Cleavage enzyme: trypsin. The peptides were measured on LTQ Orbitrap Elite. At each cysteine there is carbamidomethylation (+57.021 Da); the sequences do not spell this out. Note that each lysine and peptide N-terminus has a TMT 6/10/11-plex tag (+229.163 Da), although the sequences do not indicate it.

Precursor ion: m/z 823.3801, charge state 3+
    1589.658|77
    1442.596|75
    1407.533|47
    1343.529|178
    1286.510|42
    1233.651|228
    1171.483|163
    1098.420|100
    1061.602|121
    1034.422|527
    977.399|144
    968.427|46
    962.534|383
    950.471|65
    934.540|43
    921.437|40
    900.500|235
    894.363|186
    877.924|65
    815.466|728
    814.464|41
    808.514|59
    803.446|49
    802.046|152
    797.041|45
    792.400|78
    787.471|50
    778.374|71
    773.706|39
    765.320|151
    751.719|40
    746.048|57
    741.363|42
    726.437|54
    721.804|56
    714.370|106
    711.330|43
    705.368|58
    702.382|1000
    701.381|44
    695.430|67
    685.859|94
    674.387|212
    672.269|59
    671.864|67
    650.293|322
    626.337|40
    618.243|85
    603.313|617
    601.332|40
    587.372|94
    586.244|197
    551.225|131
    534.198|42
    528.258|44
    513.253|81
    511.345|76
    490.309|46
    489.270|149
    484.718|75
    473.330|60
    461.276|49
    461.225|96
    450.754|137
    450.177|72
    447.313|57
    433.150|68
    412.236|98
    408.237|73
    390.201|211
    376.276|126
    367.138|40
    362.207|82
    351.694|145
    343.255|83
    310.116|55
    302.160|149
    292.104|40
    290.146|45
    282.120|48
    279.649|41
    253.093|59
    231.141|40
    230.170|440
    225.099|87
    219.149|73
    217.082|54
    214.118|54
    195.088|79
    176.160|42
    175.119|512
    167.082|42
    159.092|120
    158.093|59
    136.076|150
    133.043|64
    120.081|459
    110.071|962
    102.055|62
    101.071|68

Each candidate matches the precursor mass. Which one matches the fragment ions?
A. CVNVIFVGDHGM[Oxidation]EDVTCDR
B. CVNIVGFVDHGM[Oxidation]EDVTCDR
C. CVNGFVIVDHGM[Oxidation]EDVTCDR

CVNVIFVGDHGM[Oxidation]EDVTCDR, candidate A.

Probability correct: 0.99
Identified fragments: y1 (175.119); y2 (290.146); y3 (450.177); y4 (551.225); y5 (650.293); y6 (765.320); y7 (894.363); y9 (1098.420); y10++ (618.243); y12 (1407.533); b1 (390.201); b2 (489.270); b3 (603.313); b4 (702.382); b5 (815.466); b6 (962.534); b7 (1061.602); b9 (1233.651); b10++ (685.859); b11++ (714.370); y1-NH3 (158.093); y3-NH3 (433.150); y3-NH3++ (217.082); y4-NH3 (534.198); y8-CH4SO (977.399); y9-CH4SO (1034.422); y10-CH4SO (1171.483); y10-CH4SO++ (586.244); y11-CH4SO (1286.510); y12-CH4SO (1343.529); y13-CH4SO (1442.596); y14-CH4SO (1589.658); b11-H2O++ (705.368); a1 (362.207); a2 (461.276); a4 (674.387); a5 (787.471); a6 (934.540); p-CH4SO+++ (802.046); internal HG (195.088); internal VN (214.118); internal DH-CO (225.099); internal DH (253.093); internal GDH (310.116); internal GDHG (367.138); immonium E (102.055); immonium H (110.071); immonium F (120.081); immonium C(cam) (133.043); cleaved tag (230.170)